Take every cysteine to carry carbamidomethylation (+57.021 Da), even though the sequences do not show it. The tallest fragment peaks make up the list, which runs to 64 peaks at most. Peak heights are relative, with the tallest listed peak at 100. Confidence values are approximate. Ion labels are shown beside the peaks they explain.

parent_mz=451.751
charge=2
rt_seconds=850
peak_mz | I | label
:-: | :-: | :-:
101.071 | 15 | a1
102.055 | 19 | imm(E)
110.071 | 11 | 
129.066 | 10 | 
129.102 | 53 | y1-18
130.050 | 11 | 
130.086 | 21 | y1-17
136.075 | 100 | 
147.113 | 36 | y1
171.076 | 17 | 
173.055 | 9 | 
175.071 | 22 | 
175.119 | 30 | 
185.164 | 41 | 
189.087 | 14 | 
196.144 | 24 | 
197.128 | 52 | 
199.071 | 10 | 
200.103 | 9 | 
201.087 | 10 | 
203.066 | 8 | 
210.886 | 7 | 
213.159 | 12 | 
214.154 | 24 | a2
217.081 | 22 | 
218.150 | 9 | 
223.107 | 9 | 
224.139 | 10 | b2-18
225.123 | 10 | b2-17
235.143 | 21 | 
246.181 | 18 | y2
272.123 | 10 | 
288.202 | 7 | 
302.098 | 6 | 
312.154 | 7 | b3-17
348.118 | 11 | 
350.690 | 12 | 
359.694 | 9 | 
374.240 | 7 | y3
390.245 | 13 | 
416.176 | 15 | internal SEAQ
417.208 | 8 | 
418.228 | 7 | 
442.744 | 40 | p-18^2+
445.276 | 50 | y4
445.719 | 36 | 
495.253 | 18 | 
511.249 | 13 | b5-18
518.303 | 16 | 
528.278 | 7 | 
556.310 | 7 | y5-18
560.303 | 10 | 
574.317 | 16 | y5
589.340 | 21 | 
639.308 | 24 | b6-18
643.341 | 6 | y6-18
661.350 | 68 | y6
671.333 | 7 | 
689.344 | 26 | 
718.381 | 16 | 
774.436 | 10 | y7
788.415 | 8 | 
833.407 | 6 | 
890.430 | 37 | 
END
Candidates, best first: {"QLSEAQVK": "99%"}
Chemical formula: C38H67N11O14 | Share of listed intensity explained: 39% | Backbone bonds with an ion: 7 of 7 | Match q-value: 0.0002 | Precursor neutral mass: 901.487 Da

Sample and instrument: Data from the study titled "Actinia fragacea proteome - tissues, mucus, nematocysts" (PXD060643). Sample: Actinia fragacea. Recorded for this sample: material: nematocysts; extract: SDT buffer protein extract, trypsin digest. Peptides were produced with trypsin as the protease. What were the spectra measured on? Q Exactive HF.